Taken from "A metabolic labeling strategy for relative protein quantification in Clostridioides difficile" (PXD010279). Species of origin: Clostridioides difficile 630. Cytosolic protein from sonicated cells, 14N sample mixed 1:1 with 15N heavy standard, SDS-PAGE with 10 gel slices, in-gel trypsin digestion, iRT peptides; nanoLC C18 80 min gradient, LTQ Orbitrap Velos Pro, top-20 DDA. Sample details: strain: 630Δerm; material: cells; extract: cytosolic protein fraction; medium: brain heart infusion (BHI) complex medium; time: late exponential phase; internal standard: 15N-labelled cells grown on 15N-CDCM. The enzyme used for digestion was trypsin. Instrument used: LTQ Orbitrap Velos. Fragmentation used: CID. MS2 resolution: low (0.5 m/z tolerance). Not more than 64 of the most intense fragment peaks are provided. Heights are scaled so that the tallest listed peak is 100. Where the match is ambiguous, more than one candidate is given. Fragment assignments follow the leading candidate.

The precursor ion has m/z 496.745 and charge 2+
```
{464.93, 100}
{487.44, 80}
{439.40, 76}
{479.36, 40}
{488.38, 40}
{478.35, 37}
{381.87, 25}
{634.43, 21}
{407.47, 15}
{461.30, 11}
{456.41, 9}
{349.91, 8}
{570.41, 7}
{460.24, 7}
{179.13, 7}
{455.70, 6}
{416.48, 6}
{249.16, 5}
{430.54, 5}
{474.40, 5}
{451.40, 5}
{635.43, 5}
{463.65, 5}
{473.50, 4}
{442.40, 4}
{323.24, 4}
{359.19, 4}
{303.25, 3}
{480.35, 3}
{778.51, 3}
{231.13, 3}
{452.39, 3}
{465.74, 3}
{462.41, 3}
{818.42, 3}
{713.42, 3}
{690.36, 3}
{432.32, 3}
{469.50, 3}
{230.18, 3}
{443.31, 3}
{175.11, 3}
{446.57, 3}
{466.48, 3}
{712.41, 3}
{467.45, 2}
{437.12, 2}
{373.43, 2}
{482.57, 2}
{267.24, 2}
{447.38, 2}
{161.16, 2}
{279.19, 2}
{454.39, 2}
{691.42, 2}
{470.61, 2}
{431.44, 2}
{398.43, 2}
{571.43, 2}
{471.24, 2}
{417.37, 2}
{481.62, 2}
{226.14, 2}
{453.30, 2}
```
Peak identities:
175.11: y1+
231.13: b2+
303.25: y2+
359.19: b3+
381.87: y6++
416.48: y3+
417.37: y3+ iso1
439.40: y7++
487.44: y4+
634.43: y5+
635.43: y5+ iso1
690.36: b6+
818.42: b7+
Putative peptide: N(deam)DKM(ox)ALQR
Chance of being right: 99%
Theoretical neutral mass: 991.4757 Da
Share of listed intensity explained: 37%
Protein match: Chaperone protein DnaK (dnaK, Q182E8)
Residues: 226-233
Organism: Clostridioides difficile